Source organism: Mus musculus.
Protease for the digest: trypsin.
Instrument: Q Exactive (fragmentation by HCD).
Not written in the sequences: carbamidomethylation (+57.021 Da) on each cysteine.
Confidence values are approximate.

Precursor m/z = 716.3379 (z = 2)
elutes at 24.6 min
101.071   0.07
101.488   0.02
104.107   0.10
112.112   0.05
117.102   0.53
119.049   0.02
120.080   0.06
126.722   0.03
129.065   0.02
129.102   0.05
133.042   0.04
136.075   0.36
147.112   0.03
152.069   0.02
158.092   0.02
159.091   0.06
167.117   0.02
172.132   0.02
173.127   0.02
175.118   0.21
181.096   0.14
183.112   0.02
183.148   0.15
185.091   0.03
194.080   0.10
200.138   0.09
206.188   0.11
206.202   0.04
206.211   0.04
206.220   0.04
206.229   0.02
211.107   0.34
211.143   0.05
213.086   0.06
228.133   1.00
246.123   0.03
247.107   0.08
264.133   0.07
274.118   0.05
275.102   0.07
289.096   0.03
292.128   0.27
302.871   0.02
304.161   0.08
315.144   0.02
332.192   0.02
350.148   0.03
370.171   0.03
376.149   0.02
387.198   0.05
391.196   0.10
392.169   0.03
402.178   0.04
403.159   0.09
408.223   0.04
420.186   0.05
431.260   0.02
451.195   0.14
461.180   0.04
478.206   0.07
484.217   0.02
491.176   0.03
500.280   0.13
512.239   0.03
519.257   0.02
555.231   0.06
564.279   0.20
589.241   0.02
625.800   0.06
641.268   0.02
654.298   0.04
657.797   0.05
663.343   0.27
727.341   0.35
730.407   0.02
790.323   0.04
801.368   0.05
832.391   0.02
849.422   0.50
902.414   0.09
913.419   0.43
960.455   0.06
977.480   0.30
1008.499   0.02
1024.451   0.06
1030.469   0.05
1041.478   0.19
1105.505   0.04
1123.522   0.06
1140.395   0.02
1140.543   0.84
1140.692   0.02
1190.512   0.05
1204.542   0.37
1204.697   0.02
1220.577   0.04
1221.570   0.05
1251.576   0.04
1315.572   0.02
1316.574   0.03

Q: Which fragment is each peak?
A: 175.118 y1 | 304.161 y2 | 451.195 y3 | 564.279 y4 | 727.341 y5 | 913.419 y6 | 1041.478 y7 | 1204.542 y8 | 228.133 b2 | 391.196 b3 | 519.257 b4 | 158.092 y1-NH3 | 387.198 y3-CH4SO | 500.280 y4-CH4SO | 663.343 y5-CH4SO | 849.422 y6-CH4SO | 977.480 y7-CH4SO | 1024.451 y7-NH3 | 512.239 y7-H2O 2+ | 1140.543 y8-CH4SO | 1315.572 y9-NH3 | 657.797 y9-H2O 2+ | 211.107 b2-NH3 | 200.138 a2 | 264.133 int(QY-CO) | 292.128 int(QY) | 315.144 int(QW) | 350.148 int(WY) | 420.186 int(QYQ) | 478.206 int(YQW) | 641.268 int(YQWY) | 101.071 Imm-Q | 136.075 Imm-Y | 159.091 Imm-W | 1316.574 y9-NH3 M+1

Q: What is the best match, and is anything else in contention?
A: VQYQWYLM[Oxidation]ER
Match confidence: 0.99

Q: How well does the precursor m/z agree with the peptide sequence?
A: Calc. m/z 716.3399, error -2.8 ppm.

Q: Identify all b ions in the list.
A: b2, b3 and b4.